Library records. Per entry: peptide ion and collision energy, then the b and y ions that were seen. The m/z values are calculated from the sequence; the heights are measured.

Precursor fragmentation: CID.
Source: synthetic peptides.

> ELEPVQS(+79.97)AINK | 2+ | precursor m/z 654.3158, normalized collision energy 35
243.134	50	b2
261.156	130	y2
372.177	140	b3
374.240	40	y3
420.205	170	y7++
445.277	30	y4
469.229	999	b4
533.252	160	y9++
568.298	30	b5
589.794	60	y10++
612.275	280	y5
696.356	40	b6
740.334	60	y6
839.402	40	y7
863.355	20	b7
934.392	20	b8
936.455	799	y8
1047.476	40	b9
1065.498	30	y9
1161.519	30	b10
1178.582	10	y10

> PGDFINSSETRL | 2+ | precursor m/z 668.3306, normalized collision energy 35
270.108	330	b3
288.203	30	y2
389.251	450	y3
417.177	270	b4
460.246	10	y8++
518.293	160	y4
530.261	220	b5
602.783	370	b11++
605.325	280	y5
619.804	20	y11++
644.304	110	b6
692.357	450	y6
731.336	50	b7
806.400	999	y7
818.368	30	b8
919.484	400	y8
947.411	110	b9
1048.458	20	b10
1066.553	190	y9
1181.580	80	y10
1238.601	90	y11

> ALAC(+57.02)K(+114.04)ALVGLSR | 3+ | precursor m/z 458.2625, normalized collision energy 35
175.119	10	y1
185.128	90	b2
256.166	40	b3
262.151	60	y2
266.166	130	y5++
322.708	30	y6++
365.189	40	b6++
375.235	120	y3
416.196	70	b4
421.731	340	b7++
432.257	999	y4
471.265	220	b8++
479.296	20	y8++
499.776	120	b9++
531.325	340	y5
556.318	40	b10++
559.311	70	y9++
594.830	490	y10++
599.834	40	b11++
644.409	40	y6
658.334	100	b5
729.371	50	b6
842.455	90	b7